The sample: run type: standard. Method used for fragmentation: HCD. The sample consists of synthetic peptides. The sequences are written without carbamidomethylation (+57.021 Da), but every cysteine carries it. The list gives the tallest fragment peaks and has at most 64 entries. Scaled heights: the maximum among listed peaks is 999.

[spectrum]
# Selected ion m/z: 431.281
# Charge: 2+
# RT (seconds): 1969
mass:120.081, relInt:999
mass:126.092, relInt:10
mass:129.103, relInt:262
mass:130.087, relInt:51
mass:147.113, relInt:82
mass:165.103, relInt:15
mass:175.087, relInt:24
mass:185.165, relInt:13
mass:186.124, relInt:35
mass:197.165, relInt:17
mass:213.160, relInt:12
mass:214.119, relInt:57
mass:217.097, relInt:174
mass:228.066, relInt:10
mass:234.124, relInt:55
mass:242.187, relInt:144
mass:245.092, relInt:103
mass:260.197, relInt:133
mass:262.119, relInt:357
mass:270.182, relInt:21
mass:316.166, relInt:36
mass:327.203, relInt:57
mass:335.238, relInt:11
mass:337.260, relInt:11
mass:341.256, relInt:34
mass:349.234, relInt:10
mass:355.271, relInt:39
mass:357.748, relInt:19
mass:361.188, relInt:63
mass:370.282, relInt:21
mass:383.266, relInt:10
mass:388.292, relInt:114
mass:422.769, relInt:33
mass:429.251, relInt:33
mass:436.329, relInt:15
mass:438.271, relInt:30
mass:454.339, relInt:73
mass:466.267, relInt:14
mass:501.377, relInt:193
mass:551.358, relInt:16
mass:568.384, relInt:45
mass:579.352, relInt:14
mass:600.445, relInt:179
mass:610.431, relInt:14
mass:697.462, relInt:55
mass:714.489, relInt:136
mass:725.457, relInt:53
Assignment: FNVLKIK, 99%
PTMs: none
Explained intensity: 85%
Backbone bonds with an ion: 6 of 6
Order not shown by the fragments: none
Ion assignments: 147.11 = y1 +K, 260.20 = y2 +I, 388.29 = y3 +K, 501.38 = y4 +L, 600.45 = y5 +V, 714.49 = y6 +N, 357.75 = y6^2, 262.12 = b2 +FN, 361.19 = b3 +V, 129.10 = y1-H2O, 130.09 = y1-NH3, 242.19 = y2-H2O, 370.28 = y3-H2O, 697.46 = y6-NH3, 349.23 = y6-NH3^2, 245.09 = b2-NH3, 234.12 = a2, 422.77 = precursor-NH3^2, 185.17 = int(VL-CO), 186.12 = int(NV-CO), 213.16 = int(VL), 214.12 = int(NV), 327.20 = int(NVL), 341.26 = int(VLK), 355.27 = int(LKI), 454.34 = int(VLKI), 120.08 = imm F